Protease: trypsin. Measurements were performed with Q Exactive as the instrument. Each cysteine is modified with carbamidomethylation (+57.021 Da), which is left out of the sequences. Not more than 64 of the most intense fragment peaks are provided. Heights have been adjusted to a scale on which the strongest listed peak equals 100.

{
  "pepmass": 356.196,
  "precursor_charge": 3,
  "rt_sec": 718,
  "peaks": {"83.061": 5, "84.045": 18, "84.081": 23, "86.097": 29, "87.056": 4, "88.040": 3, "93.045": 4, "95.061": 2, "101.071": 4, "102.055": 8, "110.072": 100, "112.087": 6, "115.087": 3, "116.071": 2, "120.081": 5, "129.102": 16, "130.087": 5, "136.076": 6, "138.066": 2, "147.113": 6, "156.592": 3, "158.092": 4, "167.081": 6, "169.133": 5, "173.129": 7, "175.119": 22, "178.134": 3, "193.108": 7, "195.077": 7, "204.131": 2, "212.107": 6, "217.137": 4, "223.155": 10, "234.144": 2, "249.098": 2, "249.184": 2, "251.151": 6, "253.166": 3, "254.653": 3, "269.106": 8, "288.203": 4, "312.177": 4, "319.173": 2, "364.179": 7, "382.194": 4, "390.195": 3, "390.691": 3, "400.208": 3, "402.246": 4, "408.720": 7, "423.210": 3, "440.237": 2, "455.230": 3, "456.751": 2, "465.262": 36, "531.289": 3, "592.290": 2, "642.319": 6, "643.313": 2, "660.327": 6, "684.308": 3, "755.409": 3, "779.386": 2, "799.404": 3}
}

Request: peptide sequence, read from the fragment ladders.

Precursor neutral mass is 1065.566 Da (m/z 356.196, charge state 3+).

We read the y series from the C-terminus, starting from water plus a proton (19.018):
y1 175.119: +156.101 = R
y2 288.203: +113.084 = L/I
y3 402.246: +114.043 = N
y4 531.289: +129.043 = E
y5 660.327: +129.038 = E
Subtracting the last y ion from MH+: 406.25 = unidentified residues

b series | from N-terminus | start H+ (1.007):
b2 251.151: +250.144 = a gap (could be H + L/I, in either order)
b ion 779.386: +528.235 = unidentified residues
Taking water and the last b ion from MH+ leaves 269.18 = a gap (could be L/I + R, in either order)

b 251.151 plus y 660.327 differs from the neutral mass plus two protons by 156.10 = R

Sequence with mass gaps: <gap 250.144>REENLR. L stands for leucine or isoleucine, which have the same mass.

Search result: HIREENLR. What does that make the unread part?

250.144: HI, 250.143 by calculation
Whole peptide: calculated 1065.568 Da, measured 1065.566.

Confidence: 0.99
Fragment ions: {"84.045": "E-18 immonium", "86.097": "L/I immonium", "87.056": "N immonium", "102.055": "E immonium", "110.072": "H immonium", "112.087": "R-17 immonium", "158.092": "y1-17", "175.119": "y1", "204.131": "b3^2", "223.155": "a2", "251.151": "b2", "288.203": "y2", "390.195": "b6^2", "400.208": "y6-17^2", "402.246": "y3", "408.720": "y6^2", "456.751": "y7-17^2", "465.262": "y7^2", "531.289": "y4", "642.319": "y5-18", "643.313": "y5-17", "660.327": "y5", "779.386": "b6", "799.404": "y6-17"}